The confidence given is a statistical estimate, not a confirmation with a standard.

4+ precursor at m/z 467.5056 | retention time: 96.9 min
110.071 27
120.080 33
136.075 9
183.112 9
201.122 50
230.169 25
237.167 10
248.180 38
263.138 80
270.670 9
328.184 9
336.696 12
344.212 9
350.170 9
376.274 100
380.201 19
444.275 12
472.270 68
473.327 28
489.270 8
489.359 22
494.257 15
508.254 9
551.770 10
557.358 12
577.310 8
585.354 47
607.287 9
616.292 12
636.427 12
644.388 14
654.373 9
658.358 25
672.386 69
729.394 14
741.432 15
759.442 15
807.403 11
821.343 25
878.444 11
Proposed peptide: [TMT6plex]-DLFSDAHSEFLK[TMT6plex] - 99%
Chemical formula: C80[13C]8H133N17[15N]2O25 | Monoisotopic mass: 1865.9929 Da | Precursor error: +0.2 ppm | Share of listed intensity explained: 30% | Bond coverage: 7 of 11 | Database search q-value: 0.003 | From protein: Protein disulfide-isomerase (PDIA3, A0ABI8ACP4) | Neutral mass: 1865.993 Da | Stretches of unproven order: D1-D5
Assigned peaks: {"immonium H": 110.07, "immonium F": 120.08, "intact tag": 230.17, "y1": 376.27, "y2": 489.36, "b7++": 508.25, "b8++": 551.77, "b9-H2O++": 607.29, "b9++": 616.29, "y3": 636.43, "b5": 807.40, "b6": 878.44}

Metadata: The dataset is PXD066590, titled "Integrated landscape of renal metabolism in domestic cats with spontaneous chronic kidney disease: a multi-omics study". Origin (species): Felis catus. Conditions of this sample: material: kidney cortex. The protein sample was treated with trypsin for digestion. Mass spectrometer used: Orbitrap Fusion Lumos.